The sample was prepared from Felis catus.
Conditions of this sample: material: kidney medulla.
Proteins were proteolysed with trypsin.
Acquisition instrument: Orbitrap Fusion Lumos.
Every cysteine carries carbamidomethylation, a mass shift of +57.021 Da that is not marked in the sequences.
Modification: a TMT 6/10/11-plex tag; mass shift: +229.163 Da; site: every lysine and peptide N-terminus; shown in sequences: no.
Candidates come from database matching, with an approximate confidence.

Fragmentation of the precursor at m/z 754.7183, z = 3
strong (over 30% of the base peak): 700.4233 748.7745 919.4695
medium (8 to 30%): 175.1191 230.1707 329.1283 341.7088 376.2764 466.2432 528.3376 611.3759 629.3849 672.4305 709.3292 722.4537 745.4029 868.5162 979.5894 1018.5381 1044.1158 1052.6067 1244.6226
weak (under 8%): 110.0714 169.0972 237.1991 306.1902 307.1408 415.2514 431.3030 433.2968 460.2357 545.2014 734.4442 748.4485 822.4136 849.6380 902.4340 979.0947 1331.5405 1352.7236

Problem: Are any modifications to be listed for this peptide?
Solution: None.

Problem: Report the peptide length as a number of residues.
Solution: The peptide has 18 residues.

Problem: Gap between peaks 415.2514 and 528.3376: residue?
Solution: Gap 113.0862: leucine or isoleucine (L/I), residue mass 113.0841.

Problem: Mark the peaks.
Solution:
- 175.1191: y(1) +R
- 466.2432: y(3) +YQ
- 709.3292: y(5) +QD
- 822.4136: y(6) +L
- 919.4695: y(7) +P
- 460.2357: y(7)²⁺
- 1018.5381: y(8) +V
- 415.2514: b(2) +GQ
- 528.3376: b(3) +L
- 629.3849: b(4) +T
- 700.4233: b(5) +A
- 868.5162: b(7) +PA
- 1244.6226: b(10) +CSE
- 902.4340: y(7)-NH3
- 611.3759: b(4)-H2O
- 672.4305: a(5)
- 169.0972: int(AP)
- 329.1283: int(PAC)
- 545.2014: int(PACSE)
- 230.1707: tag ion

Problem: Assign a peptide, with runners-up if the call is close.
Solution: GQLTAPACSEVPLQDYQR - near certain

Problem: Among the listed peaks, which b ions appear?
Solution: b2, b3, b4, b5, b7 and b10.

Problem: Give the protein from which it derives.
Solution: Enoyl-[acyl-carrier-protein] reductase, mitochondrial (MECR, A0ABI8A2H0), residues 262 to 279.

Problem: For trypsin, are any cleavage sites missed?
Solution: Missed cleavages: none.